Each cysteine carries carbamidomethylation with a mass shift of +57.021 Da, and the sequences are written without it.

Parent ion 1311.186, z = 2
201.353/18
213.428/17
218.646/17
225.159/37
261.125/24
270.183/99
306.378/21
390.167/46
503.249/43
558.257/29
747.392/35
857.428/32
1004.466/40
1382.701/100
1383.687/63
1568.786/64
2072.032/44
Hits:
#1 GIVLPAPYEIWPEYFVN[Deamidated]SDVLAK [45%]
Observed mass: 2620.357 Da
Assignments:
261.125  PY internal
270.183  b3+
390.167  PYE internal
503.249  PYEI internal
558.257  PAPYE internal
747.392  y7+
1382.701  y12+
1568.786  y13+

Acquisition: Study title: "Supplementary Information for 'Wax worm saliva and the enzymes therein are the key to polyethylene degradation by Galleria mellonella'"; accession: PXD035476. The biological source of the sample is Galleria mellonella. Recorded for this sample: material: saliva; time: larva; medium: beeswax. Proteins were proteolysed with trypsin. Instrument: Q Exactive HF.